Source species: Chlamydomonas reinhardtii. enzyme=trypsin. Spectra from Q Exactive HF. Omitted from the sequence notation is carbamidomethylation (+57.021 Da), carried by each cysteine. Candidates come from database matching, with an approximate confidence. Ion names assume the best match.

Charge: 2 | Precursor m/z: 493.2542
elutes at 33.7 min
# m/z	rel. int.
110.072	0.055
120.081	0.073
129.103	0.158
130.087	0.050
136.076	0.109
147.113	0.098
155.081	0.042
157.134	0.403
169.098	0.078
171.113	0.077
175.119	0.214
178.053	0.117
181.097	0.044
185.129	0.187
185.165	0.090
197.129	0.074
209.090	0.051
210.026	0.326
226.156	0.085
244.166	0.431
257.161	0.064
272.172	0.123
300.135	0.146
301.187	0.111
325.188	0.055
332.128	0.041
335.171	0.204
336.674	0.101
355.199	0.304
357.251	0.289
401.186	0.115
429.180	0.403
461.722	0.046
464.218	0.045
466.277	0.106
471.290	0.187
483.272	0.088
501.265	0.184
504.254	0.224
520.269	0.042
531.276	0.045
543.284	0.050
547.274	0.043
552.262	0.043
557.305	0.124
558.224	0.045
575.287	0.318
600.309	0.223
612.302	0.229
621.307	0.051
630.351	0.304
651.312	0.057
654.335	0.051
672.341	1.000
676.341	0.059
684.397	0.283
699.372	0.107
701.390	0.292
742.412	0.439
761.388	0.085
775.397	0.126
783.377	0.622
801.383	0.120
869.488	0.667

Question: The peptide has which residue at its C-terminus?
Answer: Lysine, symbol K.

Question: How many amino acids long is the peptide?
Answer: Residues: 9.

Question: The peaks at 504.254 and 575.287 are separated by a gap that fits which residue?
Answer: The match is alanine (A): gap 71.033, residue mass 71.037.

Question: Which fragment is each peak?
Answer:
y1-H2O	129.10
y1-NH3	130.09
y1	147.11
a2	157.13
b2	185.13
y2-H2O	226.16
y2	244.17
internal AME	332.13
y6^2	336.67
y3-H2O	355.20
internal EPAM	429.18
y4	504.25
y5	575.29
y6-H2O	654.34
y6	672.34
y7-H2O	783.38
y7	801.38

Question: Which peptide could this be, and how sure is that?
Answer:
- AIEPAMEPK - 0.99

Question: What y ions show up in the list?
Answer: y1, y2, y4, y5, y6 and y7.

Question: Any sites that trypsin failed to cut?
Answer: No, none.